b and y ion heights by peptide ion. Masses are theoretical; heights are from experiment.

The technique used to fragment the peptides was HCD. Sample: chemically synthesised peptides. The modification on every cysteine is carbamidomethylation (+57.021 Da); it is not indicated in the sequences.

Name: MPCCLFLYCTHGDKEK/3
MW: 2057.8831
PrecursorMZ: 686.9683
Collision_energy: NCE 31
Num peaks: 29
147.113 38 y1
229.101 16 b2
276.155 11 y2
357.182 12 y6++
389.131 26 b3
404.250 25 y3
407.706 7 y7++
487.722 14 y8++
549.162 6 b4
569.253 38 y9++
576.299 42 y5
625.795 20 y10++
662.246 15 b5
699.330 40 y11++
713.358 33 y6
755.872 36 y12++
809.314 22 b6
814.405 35 y7
828.327 12 b13++
835.887 67 y13++
892.375 6 b14++
915.902 88 y14++
922.398 24 b7
964.429 100 y15++
974.436 45 y8
1085.462 5 b8
1137.499 39 y9
1250.583 21 y10
1397.652 17 y11

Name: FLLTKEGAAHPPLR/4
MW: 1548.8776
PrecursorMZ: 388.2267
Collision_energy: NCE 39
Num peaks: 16
175.119 49 y1
193.132 3 y3++
241.658 20 y4++
261.160 10 b2
288.203 7 y2
310.187 4 y5++
359.205 7 y10+++
385.256 50 y3
409.735 6 y8++
474.257 5 y9++
482.309 100 y4
538.304 4 y10++
619.367 16 y5
690.405 6 y6
818.463 14 y8
947.506 16 y9

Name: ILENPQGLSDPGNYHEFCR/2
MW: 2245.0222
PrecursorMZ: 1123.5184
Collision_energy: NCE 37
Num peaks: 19
175.119 4 y1
227.175 14 b2
335.150 4 y2
356.218 3 b3
470.261 3 b4
482.218 10 y3
567.314 2 b5
590.254 5 y9++
611.261 6 y4
748.320 9 y5
888.892 3 y15++
911.383 6 y6
1025.426 2 y7
1082.447 4 y8
1179.500 100 y9
1294.527 4 y10
1381.559 6 y11
1551.665 7 y13
1776.776 3 y15

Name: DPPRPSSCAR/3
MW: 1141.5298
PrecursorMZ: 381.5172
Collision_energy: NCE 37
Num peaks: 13
175.119 22 y1
213.087 3 b2
246.156 6 y2
282.150 1 b5++
339.155 6 y6++
406.187 5 y3
417.206 10 y7++
465.732 100 y8++
466.241 45 b4
493.219 7 y4
514.259 4 y9++
580.251 13 y5
677.304 93 y6

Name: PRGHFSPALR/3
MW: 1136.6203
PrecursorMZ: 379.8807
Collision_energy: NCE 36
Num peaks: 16
175.119 39 y1
224.624 17 b4++
228.650 13 y4++
254.161 12 b2
288.203 10 y2
298.159 4 b5++
311.183 7 b3
341.675 6 b6++
359.240 28 y3
390.201 1 b7++
448.242 100 b4
456.293 69 y4
543.325 21 y5
595.310 1 b5
682.342 1 b6
690.393 5 y6

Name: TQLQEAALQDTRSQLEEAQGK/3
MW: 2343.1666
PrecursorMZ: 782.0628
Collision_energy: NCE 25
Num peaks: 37
147.113 1 y1
202.119 5 y4++
204.134 5 y2
230.114 100 b2
332.193 3 y3
343.198 25 b3
403.230 5 y4
471.256 7 b4
532.273 3 y5
573.299 2 y10++
600.299 6 b5
623.823 11 y11++
661.315 3 y6
671.336 3 b6
678.349 1 b12++
681.336 6 y12++
742.373 5 b7
745.366 12 y13++
774.399 3 y7
785.895 1 b14++
801.908 17 y14++
837.426 26 y15++
855.457 1 b8
872.945 35 y16++
906.958 1 b16++
937.466 43 y17++
971.479 1 b17++
983.516 1 b9
989.490 1 y9
1001.495 45 y18++
1006.998 1 b18++
1058.037 75 y19++
1099.538 1 b20++
1122.067 1 y20++
1246.639 2 y11
1361.666 1 y12
1489.724 1 y13

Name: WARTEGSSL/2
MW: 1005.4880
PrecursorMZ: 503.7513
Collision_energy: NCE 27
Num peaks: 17
132.102 56 y1
219.134 72 y2
258.124 7 b2
306.166 4 y3
351.172 1 b6++
363.187 3 y4
394.688 9 b7++
414.225 4 b3
438.204 13 b8++
515.273 5 b4
593.278 1 y6
644.315 17 b5
701.337 26 b6
749.379 25 y7
788.369 92 b7
820.416 29 y8
875.401 100 b8

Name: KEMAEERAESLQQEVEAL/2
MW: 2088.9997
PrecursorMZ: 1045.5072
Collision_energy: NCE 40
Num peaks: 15
132.102 83 y1
203.139 29 y2
258.145 50 b2
389.185 50 b3
537.748 25 b9++
581.264 32 b10++
637.806 33 b11++
701.835 100 b12++
765.865 41 b13++
830.386 21 b14++
874.409 33 b7
1074.488 37 b9
1161.521 38 b10
1274.604 55 b11
1402.663 34 b12

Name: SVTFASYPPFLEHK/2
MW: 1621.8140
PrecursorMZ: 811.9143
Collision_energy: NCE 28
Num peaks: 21
147.113 4 y1
187.108 9 b2
284.172 6 y2
288.155 14 b3
413.214 3 y3
434.240 3 y7++
435.224 3 b4
506.261 6 b5
526.298 3 y4
593.293 3 b6
594.806 2 y10++
668.340 4 y11++
673.367 2 y5
718.864 8 y12++
770.420 8 y6
867.472 100 y7
1030.536 21 y8
1117.568 35 y9
1188.605 21 y10
1335.673 9 y11
1436.721 5 y12

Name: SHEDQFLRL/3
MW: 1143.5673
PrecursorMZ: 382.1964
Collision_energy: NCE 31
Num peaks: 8
132.102 5 y1
225.098 69 b2
288.203 79 y2
354.141 21 b3
401.287 100 y3
469.168 23 b4
548.355 32 y4
597.226 9 b5

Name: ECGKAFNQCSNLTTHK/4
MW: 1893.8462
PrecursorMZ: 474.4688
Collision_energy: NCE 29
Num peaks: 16
147.113 46 y1
284.172 22 y2
290.081 11 b2
300.179 7 y5++
385.219 33 y3
400.717 15 y7++
480.732 25 y8++
486.267 100 y4
535.932 35 y14+++
544.761 11 y9++
599.351 37 y5
693.302 5 b6
710.836 11 y12++
713.394 16 y6
800.426 22 y7
960.457 12 y8

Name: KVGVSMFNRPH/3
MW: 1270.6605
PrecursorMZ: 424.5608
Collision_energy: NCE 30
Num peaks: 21
156.077 43 y1
228.171 6 b2
253.130 17 y2
262.140 5 y4++
335.675 18 y5++
384.261 6 b4
401.195 11 y6++
409.231 12 y3
444.711 36 y7++
471.293 17 b5
494.245 8 y8++
510.276 5 b9++
522.756 47 y9++
523.274 100 y4
558.803 4 b10++
572.290 30 y10++
602.333 15 b6
670.342 87 y5
801.382 21 y6
888.414 47 y7
1044.504 4 y9

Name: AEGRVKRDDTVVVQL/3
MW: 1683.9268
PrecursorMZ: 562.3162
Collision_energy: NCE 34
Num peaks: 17
132.102 14 y1
201.087 1 b2
260.160 5 y2
359.229 1 y3
399.241 1 b7++
456.754 5 b8++
513.278 1 b5
514.268 19 b9++
564.791 9 b10++
614.326 51 b11++
663.860 100 b12++
713.394 40 b13++
777.423 18 b14++
797.474 1 b7
912.501 1 b8
1227.644 1 b11
1326.712 1 b12

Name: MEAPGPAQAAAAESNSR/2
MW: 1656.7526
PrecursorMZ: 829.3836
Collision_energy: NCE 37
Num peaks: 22
175.119 12 y1
261.090 36 b2
262.151 4 y2
332.127 10 b3
376.194 4 y3
429.180 2 b4
463.226 29 y4
586.786 14 y12++
592.269 16 y5
615.297 4 y13++
663.306 34 y6
663.823 49 y14++
699.342 5 y15++
734.343 56 y7
805.380 81 y8
876.417 100 y9
1004.476 51 y10
1075.513 26 y11
1172.565 33 y12
1229.587 38 y13
1326.640 37 y14
1397.677 4 y15